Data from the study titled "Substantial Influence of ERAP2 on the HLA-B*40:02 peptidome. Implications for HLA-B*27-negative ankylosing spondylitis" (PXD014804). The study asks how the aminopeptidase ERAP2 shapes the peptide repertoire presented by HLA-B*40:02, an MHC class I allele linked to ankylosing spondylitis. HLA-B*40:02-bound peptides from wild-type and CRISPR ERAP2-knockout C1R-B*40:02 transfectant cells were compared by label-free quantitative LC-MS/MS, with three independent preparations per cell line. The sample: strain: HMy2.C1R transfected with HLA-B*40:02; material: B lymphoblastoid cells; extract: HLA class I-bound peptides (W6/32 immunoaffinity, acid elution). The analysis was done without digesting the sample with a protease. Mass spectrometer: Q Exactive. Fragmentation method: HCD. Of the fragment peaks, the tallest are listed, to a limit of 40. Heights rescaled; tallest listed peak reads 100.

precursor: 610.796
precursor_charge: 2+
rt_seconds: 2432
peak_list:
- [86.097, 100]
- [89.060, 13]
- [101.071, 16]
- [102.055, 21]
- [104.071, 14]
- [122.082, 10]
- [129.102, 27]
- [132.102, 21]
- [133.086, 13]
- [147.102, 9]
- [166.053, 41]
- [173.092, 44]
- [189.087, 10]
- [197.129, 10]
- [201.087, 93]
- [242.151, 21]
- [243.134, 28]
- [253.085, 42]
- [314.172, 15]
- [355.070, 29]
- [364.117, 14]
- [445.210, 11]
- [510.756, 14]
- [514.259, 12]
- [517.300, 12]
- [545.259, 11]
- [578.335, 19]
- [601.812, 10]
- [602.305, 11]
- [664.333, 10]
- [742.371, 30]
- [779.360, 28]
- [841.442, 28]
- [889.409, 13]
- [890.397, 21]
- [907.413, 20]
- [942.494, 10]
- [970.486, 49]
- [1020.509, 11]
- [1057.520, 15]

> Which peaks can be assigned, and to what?
132.10 → y1
517.30 → y4
664.33 → y5
779.36 → y6
907.41 → y7
1020.51 → y8
510.76 → y8++
201.09 → b2
314.17 → b3
243.13 → y2-H2O
889.41 → y7-H2O
890.40 → y7-NH3
445.21 → y7-H2O++
173.09 → a2
242.15 → int IQ
86.10 → immonium L/I
101.07 → immonium Q
102.06 → immonium E

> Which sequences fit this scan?
- AEIQDM[Oxidation]KQEL: confident

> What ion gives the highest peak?
m/z 86.097: immonium L/I, the immonium ion of leucine or isoleucine.

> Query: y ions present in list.
y1, y4, y5, y6, y7 and y8.